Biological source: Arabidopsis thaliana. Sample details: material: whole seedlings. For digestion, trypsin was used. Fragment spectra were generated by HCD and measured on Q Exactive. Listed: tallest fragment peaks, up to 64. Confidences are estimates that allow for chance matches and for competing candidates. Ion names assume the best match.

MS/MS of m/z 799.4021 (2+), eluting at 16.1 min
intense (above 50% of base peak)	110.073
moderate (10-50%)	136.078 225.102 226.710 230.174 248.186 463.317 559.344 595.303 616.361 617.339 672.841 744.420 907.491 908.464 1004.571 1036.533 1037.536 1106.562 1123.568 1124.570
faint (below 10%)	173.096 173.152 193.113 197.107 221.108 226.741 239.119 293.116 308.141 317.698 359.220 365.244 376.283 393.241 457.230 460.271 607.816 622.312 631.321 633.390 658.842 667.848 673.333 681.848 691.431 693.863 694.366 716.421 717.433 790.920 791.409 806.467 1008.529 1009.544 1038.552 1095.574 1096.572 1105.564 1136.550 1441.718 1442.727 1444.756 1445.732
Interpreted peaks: 359.220 (b1), 460.271 (b2), 559.344 (b3), 616.361 (b4), 744.420 (b5), 907.491 (b6), 1036.533 (b7), 1123.568 (b8), 457.230 (y4-H2O), 1105.564 (b8-H2O), 622.312 (b9-NH3(2+)), 716.421 (a5), 1008.529 (a7), 1095.574 (a8), 110.073 (imm(H)), 136.078 (imm(Y)), 230.174 (cleaved tag), 717.433 (a5 13C), 1009.544 (a7 13C), 1096.572 (a8 13C)
Assignment: [TMT6plex]-ETVGQYESHTAF 99%
Modified residues: a TMT 6/10/11-plex tag on the N-terminus
Formula: C68[13C]4H105N16[15N]O24
Explained intensity: 43%
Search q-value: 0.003
Specificity: one end was not made by the enzyme
Stretches of unproven order: H9-F12